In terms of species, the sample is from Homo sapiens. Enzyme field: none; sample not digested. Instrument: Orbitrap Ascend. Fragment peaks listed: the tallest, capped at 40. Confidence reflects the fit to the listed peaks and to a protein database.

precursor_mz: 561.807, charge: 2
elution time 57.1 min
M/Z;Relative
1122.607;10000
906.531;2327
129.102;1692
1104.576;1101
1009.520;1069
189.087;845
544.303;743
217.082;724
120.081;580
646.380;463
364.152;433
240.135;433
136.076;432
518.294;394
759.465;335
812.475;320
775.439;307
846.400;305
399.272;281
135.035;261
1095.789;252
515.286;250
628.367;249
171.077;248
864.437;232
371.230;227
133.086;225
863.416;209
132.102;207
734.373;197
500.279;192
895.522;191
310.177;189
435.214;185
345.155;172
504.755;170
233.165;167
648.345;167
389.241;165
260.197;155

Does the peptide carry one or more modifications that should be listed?
Modifications to report: none.

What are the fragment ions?
132.102 y1
260.197 y2
389.241 y3
646.380 y5
759.465 y6
906.531 y7
518.294 y8^2
217.082 b2
364.152 b3
734.373 b6
863.416 b7
371.230 y3-H2O
628.367 y5-H2O
189.087 a2
1122.607 parent
515.286 int. KEEK
120.081 imm(F)

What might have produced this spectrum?
1. SEFLKEEKL, probability 99%

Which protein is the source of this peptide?
Ubiquitin carboxyl-terminal hydrolase 48 (USP48, Q86UV5), residues 254 to 262.

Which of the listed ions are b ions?
b2, b3, b6 and b7.